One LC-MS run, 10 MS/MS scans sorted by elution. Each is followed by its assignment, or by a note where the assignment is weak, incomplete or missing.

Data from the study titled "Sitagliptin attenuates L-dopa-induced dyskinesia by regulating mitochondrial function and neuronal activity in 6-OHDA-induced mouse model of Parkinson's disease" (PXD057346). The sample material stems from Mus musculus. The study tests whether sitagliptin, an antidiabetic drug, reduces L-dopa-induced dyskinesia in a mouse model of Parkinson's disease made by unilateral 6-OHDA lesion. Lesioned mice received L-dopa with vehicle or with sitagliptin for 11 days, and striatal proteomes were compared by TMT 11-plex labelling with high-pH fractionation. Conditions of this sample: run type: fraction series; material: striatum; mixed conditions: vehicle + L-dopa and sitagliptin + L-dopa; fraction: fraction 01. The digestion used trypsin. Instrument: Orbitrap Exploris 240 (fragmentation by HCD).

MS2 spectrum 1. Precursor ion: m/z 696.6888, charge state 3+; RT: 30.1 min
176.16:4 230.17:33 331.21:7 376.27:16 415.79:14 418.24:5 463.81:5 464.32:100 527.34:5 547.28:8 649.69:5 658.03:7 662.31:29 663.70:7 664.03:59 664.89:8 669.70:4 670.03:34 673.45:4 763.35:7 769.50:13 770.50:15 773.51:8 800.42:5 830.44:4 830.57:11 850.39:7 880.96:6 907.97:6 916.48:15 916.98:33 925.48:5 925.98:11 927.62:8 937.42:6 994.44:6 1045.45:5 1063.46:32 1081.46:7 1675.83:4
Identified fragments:
m/z 376.27: y1 +K[+229.1629]
m/z 331.21: b1 +[+229.1629]-T
m/z 547.28: b3 +TD
m/z 662.31: b4 +D
m/z 763.35: b5 +T
m/z 230.17: whole tag
Best hit: [+229.1629]-TTDDTTIDIYSAQ[+0.9840]GK[+229.1629] - long shot; or [+229.1629]-TTDDTTIDIYSAQGK[+229.1629] as its M+1 isotope - long shot
Either deamidation, or the instrument picked a heavier isotope.

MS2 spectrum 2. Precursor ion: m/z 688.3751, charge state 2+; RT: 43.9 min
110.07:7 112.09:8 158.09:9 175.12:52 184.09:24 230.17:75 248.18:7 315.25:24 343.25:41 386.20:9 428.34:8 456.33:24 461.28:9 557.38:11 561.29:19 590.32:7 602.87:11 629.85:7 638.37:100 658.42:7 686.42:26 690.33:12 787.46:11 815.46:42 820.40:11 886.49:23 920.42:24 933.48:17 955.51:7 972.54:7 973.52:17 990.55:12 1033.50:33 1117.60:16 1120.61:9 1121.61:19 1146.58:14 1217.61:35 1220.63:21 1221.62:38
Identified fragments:
m/z 175.12: y1 +R
m/z 561.29: y4 +ASK[+100.0160]
m/z 690.33: y5 +E
m/z 920.42: y7 +TE
m/z 1033.50: y8 +I
m/z 343.25: b1 +[+229.1629]-L
m/z 456.33: b2 +I
m/z 557.38: b3 +T
m/z 686.42: b4 +E
m/z 815.46: b5 +E
m/z 886.49: b6 +A
m/z 973.52: b7 +S
m/z 158.09: y1-17
m/z 386.20: y2-17
m/z 955.51: b7-18
m/z 315.25: a1
m/z 428.34: a2
m/z 658.42: a4
m/z 787.46: a5
m/z 112.09: Imm-R-17
m/z 230.17: whole tag
Best hit: [+229.1629]-LITEEASK[+100.0160]R - very likely
Chemical formula: C56[13C]4H103N14[15N]O21; Calculated monoisotopic mass: 1374.7557 Da; Bond coverage: 8 of 8; Order not shown by the fragments: none

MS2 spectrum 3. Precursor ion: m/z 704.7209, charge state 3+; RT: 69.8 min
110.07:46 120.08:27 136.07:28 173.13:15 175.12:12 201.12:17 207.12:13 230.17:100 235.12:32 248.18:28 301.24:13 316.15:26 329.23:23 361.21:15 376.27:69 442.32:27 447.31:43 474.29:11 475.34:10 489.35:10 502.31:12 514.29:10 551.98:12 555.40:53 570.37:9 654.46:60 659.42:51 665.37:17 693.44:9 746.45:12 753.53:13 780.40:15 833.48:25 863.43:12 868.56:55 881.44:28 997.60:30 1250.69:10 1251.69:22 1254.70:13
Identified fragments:
m/z 376.27: y1 +K[+229.1629]
m/z 447.31: y2 +A
m/z 665.37: y3 +W[+31.9898]
m/z 780.40: y4 +D
m/z 881.44: y5 +T
m/z 329.23: b1 +[+229.1629]-V
m/z 442.32: b2 +L
m/z 555.40: b3 +L
m/z 654.46: b4 +V
m/z 753.53: b5 +V
m/z 868.56: b6 +D
m/z 997.60: b7 +E
m/z 863.43: y5-18
m/z 301.24: a1
m/z 207.12: internal PH-28
m/z 235.12: internal PH
m/z 110.07: Imm-H
m/z 230.17: whole tag
Best hit: [+229.1629]-VLLVVDEPHTDW[+31.9898]AK[+229.1629] - very likely
Chemical formula: C91[13C]8H156N20[15N]2O28; Calculated monoisotopic mass: 2111.1669 Da; Bond coverage: 12 of 13; Order not shown by the fragments: P8-H9

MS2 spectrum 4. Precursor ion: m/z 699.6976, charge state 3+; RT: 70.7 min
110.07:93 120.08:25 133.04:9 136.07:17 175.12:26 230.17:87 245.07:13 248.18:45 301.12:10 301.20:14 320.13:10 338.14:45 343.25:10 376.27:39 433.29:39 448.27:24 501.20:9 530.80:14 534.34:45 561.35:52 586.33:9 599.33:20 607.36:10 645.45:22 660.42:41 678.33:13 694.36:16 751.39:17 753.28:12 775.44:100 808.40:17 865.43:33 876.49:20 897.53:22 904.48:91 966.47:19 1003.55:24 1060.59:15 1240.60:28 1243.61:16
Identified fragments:
m/z 376.27: y1 +K[+229.1629]
m/z 433.29: y2 +G
m/z 534.34: y3 +T
m/z 694.36: y4 +C[+57.0215]
m/z 751.39: y5 +G
m/z 808.40: y6 +G
m/z 865.43: y7 +G
m/z 966.47: y8 +T
m/z 301.20: b1 +[+229.1629]-A
m/z 448.27: b2 +F
m/z 561.35: b3 +L
m/z 660.42: b4 +V
m/z 775.44: b5 +D
m/z 904.48: b6 +E
m/z 1003.55: b7 +V
m/z 876.49: a6
m/z 245.07: internal DE
m/z 120.08: Imm-F
m/z 133.04: Imm-C(cam)
m/z 230.17: whole tag
Best hit: [+229.1629]-AFLVDEVQTGGGC[+57.0215]TGK[+229.1629] - near certain
Chemical formula: C85[13C]8H151N21[15N]2O29S; Calculated monoisotopic mass: 2096.0978 Da; Bond coverage: 15 of 15; Specificity: one end was not made by the enzyme; Order not shown by the fragments: none

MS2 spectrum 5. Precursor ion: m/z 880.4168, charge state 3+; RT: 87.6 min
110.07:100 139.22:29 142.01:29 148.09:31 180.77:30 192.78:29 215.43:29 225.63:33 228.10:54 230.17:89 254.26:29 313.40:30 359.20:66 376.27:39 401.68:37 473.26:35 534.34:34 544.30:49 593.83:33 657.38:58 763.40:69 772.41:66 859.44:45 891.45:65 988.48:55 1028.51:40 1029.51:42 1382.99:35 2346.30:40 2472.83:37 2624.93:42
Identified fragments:
m/z 359.20: y3 +PSR
m/z 763.40: y6 +YLQ
m/z 891.45: y7 +Q
m/z 1028.51: y8 +H
m/z 544.30: b3 +[+229.1629]-AGW
m/z 657.38: b4 +L
m/z 772.41: b5 +D
m/z 859.44: b6 +S
m/z 988.48: b7 +E
m/z 110.07: Imm-H
m/z 230.17: whole tag
m/z 1029.51: y8+i
Best hit: [+229.1629]-AGWLDSELN[+0.9840]M[+15.9949]FTHQYLQPSR - very likely
Chemical formula: C115[13C]4H176N29[15N]O36S; Calculated monoisotopic mass: 2638.2689 Da; Bond coverage: 9 of 19; Order not shown by the fragments: A1-W3, L8-T12, Y15-Q17, P18-R20

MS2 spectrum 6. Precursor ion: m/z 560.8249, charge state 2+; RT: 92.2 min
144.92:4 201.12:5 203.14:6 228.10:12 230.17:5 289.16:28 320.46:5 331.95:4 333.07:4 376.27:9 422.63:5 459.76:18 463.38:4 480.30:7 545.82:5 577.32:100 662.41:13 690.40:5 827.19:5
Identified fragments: no assignments
Best hit: unidentified

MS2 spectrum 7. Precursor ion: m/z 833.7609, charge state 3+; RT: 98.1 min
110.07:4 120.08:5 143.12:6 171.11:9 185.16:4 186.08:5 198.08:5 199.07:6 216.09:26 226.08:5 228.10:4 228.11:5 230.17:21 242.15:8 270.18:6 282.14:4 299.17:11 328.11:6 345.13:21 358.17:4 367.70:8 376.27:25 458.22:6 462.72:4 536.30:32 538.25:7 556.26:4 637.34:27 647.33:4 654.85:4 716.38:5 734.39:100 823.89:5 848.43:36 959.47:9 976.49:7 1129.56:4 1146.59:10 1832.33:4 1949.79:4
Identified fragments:
m/z 376.27: y1 +K[+229.1629]
m/z 536.30: y2 +C[+57.0215]
m/z 637.34: y3 +T
m/z 734.39: y4 +P
m/z 367.70: y4^2
m/z 848.43: y5 +N
m/z 976.49: y6 +Q
m/z 1146.59: y8 +GL
m/z 216.09: b2 +TN
m/z 345.13: b3 +E
m/z 458.22: b4 +L
m/z 716.38: y4-18
m/z 959.47: y6-17
m/z 198.08: b2-18
m/z 199.07: b2-17
m/z 328.11: b3-17
m/z 143.12: internal LG-28
m/z 171.11: internal LG
m/z 186.08: internal QG
m/z 242.15: internal LQ
m/z 270.18: internal VGL
m/z 299.17: internal LQG
m/z 230.17: whole tag
Best hit: TNELGDGGVGLVLQGLQNPTC[+57.0215]K[+229.1629] - very likely
Chemical formula: C103[13C]4H180N29[15N]O36S; Calculated monoisotopic mass: 2498.3002 Da; Bond coverage: 10 of 21; Order not shown by the fragments: T1-N2, G5-Q14, G15-L16

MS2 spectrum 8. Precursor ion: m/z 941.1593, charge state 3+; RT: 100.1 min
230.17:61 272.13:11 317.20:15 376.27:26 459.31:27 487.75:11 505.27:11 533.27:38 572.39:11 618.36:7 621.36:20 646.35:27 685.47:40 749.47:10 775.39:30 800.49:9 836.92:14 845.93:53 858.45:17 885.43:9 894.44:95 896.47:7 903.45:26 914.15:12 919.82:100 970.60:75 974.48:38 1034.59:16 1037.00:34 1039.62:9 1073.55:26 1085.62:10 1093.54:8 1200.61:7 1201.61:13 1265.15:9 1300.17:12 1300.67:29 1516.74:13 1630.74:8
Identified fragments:
m/z 376.27: y1 +K[+229.1629]
m/z 749.47: y4 +LLM[+15.9949]
m/z 1034.59: y7 +GID
m/z 317.20: b1 +[+229.1629]-S
m/z 533.27: b3 +SE
m/z 646.35: b4 +I
m/z 775.39: b5 +E
m/z 903.45: b6 +Q
m/z 974.48: b7 +A
m/z 1073.55: b8 +V
m/z 1201.61: b9 +Q
m/z 1516.74: b12 +SLD
m/z 836.92: b13^2 +R
m/z 894.44: b14^2 +N[+0.9840]
m/z 1037.00: b17^2 +GID
m/z 1093.54: b18^2 +L
m/z 459.31: y2-64
m/z 572.39: y3-64
m/z 685.47: y4-64
m/z 800.49: y5-64
m/z 970.60: y7-64
m/z 1085.62: y8-64
m/z 1200.61: y19-18^2
m/z 885.43: b6-18
m/z 505.27: a3
m/z 618.36: a4
m/z 919.82: precursor-64^3
m/z 272.13: internal DR
m/z 230.17: whole tag
Best hit: [+229.1629]-SSEIEQAVQSLDRN[+0.9840]GIDLLM[+15.9949]K[+229.1629] - near certain
Chemical formula: C114[13C]8H207N29[15N]2O42S; Calculated monoisotopic mass: 2820.4945 Da; Bond coverage: 14 of 20; Order not shown by the fragments: S2-E3, S10-D12, G15-D17, L19-M20

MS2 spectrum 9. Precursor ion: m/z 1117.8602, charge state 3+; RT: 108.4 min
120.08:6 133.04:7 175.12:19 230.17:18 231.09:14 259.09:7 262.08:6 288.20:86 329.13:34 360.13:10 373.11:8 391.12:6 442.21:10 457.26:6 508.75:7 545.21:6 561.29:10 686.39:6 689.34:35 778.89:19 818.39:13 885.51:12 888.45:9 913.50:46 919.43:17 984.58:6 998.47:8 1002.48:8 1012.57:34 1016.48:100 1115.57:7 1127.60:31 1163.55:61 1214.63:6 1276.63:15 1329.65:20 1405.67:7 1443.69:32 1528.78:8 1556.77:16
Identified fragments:
m/z 175.12: y1 +R
m/z 288.20: y2 +L
m/z 561.29: y5 +GTD
m/z 689.34: y7 +GA
m/z 818.39: y8 +E
m/z 919.43: y9 +T
m/z 1016.48: y10 +P
m/z 508.75: y10^2
m/z 1163.55: y11 +F
m/z 1276.63: y12 +I
m/z 1405.67: y13 +E
m/z 913.50: b5
m/z 457.26: b5^2
m/z 1012.57: b6 +V
m/z 1127.60: b7 +D
m/z 1214.63: b8 +S
m/z 1329.65: b9 +D
m/z 1443.69: b10 +N
m/z 1556.77: b11 +L
m/z 778.89: b11^2
m/z 998.47: y10-18
m/z 885.51: a5
m/z 984.58: a6
m/z 1528.78: a11
m/z 231.09: internal TE
m/z 259.09: internal EE
m/z 262.08: internal C[+57.0215]T
m/z 360.13: internal TEE
m/z 373.11: internal C[+57.0215]TE-18
m/z 391.12: internal C[+57.0215]TE
m/z 120.08: Imm-F
m/z 133.04: Imm-C(cam)
m/z 230.17: whole tag
Best hit: [+229.1629]-DLLNK[+100.0160]VDSDNLC[+57.0215]TEEIFPTEGAGTDLR - very likely
Chemical formula: C139[13C]4H228N35[15N]O54S; Calculated monoisotopic mass: 3350.6027 Da; Bond coverage: 17 of 26; Order not shown by the fragments: D1-K5, C12-E14, G21-A22, G23-D25

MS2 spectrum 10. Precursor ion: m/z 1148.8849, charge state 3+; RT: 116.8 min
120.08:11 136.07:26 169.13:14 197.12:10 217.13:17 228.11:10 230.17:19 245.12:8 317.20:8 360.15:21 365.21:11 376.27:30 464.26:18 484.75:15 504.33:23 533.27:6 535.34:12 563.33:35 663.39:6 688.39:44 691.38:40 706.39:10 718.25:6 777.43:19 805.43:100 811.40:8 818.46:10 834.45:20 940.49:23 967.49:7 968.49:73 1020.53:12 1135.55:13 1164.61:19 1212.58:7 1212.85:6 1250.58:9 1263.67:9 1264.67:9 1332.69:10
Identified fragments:
m/z 376.27: y1 +K[+229.1629]
m/z 504.33: y2 +Q
m/z 706.39: y3 +W[+15.9949]
m/z 777.43: y4 +A
m/z 834.45: y5 +G
m/z 1020.53: y6 +W
m/z 1135.55: y7 +D
m/z 1250.58: y8 +D
m/z 317.20: b1 +[+229.1629]-S
m/z 464.26: b2 +F
m/z 563.33: b3 +V
m/z 691.38: b4 +Q
m/z 805.43: b5 +N
m/z 968.49: b6 +Y
m/z 1164.61: b8 +PV
m/z 1263.67: b9 +V
m/z 688.39: y3-18
m/z 1332.69: b10-18
m/z 535.34: a3
m/z 663.39: a4
m/z 940.49: a6
m/z 169.13: internal PV-28
m/z 197.12: internal PV
m/z 217.13: internal PF-28
m/z 245.12: internal PF
m/z 360.15: internal DPF
m/z 718.25: internal PFDQDD
m/z 120.08: Imm-F
m/z 136.07: Imm-Y
m/z 230.17: whole tag
m/z 1264.67: b9+i
Best hit: [+229.1629]-SFVQNYPVVSIEDPFDQDDWGAW[+15.9949]QK[+229.1629] - likely